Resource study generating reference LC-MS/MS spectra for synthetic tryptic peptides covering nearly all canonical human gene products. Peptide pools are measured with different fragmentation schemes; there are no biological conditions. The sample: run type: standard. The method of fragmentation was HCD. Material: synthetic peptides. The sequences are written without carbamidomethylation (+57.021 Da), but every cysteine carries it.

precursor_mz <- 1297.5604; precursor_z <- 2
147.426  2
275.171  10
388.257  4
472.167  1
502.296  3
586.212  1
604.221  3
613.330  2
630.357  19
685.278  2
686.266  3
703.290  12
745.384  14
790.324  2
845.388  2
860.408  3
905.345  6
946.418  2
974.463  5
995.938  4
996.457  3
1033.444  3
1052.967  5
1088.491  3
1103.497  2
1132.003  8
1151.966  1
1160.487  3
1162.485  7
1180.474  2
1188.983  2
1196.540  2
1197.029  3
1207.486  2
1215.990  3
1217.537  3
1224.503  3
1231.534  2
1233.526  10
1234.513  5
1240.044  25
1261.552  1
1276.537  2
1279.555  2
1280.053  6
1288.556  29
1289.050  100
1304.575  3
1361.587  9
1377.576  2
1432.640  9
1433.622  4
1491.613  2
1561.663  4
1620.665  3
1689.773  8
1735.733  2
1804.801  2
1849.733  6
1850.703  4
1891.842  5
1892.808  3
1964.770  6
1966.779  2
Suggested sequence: DSESANVSDKEAGSNENDDQNLGAK
Confidence: 0.99
Elemental formula: C100H160N32O49; Monoisotopic mass: 2593.1012 Da; Precursor error: +1.9 ppm; Intensity explained: 90%; Backbone bonds with an ion: 24 of 24; Observed mass: 2593.106 Da; Stretches of unproven order: none
Annotated peaks: y3+ (275.171), y4+ (388.257), y5+ (502.296), y6+ (630.357), y7+ (745.384), y8+ (860.408), y9+ (974.463), y10+ (1103.497), y11+ (1217.537), y12+ (1304.575), y13+ (1361.587), y14+ (1432.640), y15+ (1561.663), y16+ (1689.773), y16++ (845.388), y17+ (1804.801), y18+ (1891.842), y18++ (946.418), y19++ (995.938), y20++ (1052.967), y21++ (1088.491), y22++ (1132.003), y23++ (1196.540), y24++ (1240.044), b6+ (604.221), b7+ (703.290), b8+ (790.324), b9+ (905.345), b10+ (1033.444), b11+ (1162.485), b12+ (1233.526), b14+ (1377.576), b15+ (1491.613), b16+ (1620.665), b18+ (1849.733), b19+ (1964.770), b22++ (1160.487), b23++ (1188.983), b24++ (1224.503), y6-NH3+ (613.330), y24-NH3++ (1231.534), b5-H2O+ (472.167), b6-H2O+ (586.212), b7-H2O+ (685.278), b7-NH3+ (686.266), b22-NH3++ (1151.966), b23-NH3++ (1180.474), b24-NH3++ (1215.990), prec-H2O++ (1288.556), prec-NH3++ (1289.050)